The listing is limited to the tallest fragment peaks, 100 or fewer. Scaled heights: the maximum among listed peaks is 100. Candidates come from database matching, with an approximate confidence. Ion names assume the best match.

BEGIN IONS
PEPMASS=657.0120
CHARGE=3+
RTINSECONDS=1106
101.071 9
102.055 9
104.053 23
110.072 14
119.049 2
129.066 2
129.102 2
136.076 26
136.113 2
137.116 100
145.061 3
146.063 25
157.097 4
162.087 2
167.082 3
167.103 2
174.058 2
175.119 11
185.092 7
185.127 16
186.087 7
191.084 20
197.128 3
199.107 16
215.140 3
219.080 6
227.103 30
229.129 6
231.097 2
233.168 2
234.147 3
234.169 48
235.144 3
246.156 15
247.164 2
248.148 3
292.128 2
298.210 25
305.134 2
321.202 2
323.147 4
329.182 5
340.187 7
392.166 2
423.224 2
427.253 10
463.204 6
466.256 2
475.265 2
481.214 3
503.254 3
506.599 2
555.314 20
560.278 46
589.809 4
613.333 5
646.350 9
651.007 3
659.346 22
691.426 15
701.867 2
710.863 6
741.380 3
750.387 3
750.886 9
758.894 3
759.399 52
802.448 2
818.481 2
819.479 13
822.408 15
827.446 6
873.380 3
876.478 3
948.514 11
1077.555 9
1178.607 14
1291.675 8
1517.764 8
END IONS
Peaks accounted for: immonium Q 101.071 | immonium E 102.055 | immonium M 104.053 | y1 185.127 | a2 191.084 | b2 219.080 | y2 298.210 | int. SPK[Label:13C(6)15N(2)] 321.202 | int. PEL 340.187 | y3 427.253 | y7-NH3(2+) 466.256 | y4 555.314 | y9(2+) 589.809 | y15(3+) 613.333 | y10(2+) 646.350 | precursor-H2O(3+) 651.007 | y5 691.426 | y11-H2O(2+) 701.867 | y11(2+) 710.863 | y12-H2O(2+) 750.387 | y12-NH3(2+) 750.886 | y12(2+) 759.399 | y6-NH3 802.448 | y6 819.479 | y13(2+) 827.446 | y7 948.514 | y8 1077.555 | y9 1178.607 | y10 1291.675 | y12 1517.764
Candidate: MSPK[Label:13C(6)15N(2)]PELTEEQK[Label:13C(6)15N(2)]QEIR[Label:13C(6)15N(4)]
How sure: 99%
PTMs: a heavy SILAC label on K4, a heavy SILAC label on K12 and a heavy SILAC label on R16; Molecular formula: C64[13C]18H139N15[15N]8O29S; Theoretical neutral mass: 1968.0196 Da; Mass error: -2.8 ppm; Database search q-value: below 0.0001; Source protein: Centrin-2 (CETN2, P41208); Location: 19-34; Species: Homo sapiens; Order not fixed by the main ion series: none

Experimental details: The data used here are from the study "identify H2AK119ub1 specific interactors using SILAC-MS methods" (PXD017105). Organism of origin: Homo sapiens. Sample conditions: strain: HEK293T; material: nuclear extract pull-down; extract: mononucleosome pull-down, in-gel digest; bait: H2AK119ub1 mononucleosome and unmodified H2A mononucleosome mixed. Proteolysis: trypsin. For these measurements the instrument was Q Exactive and fragmentation was done by HCD.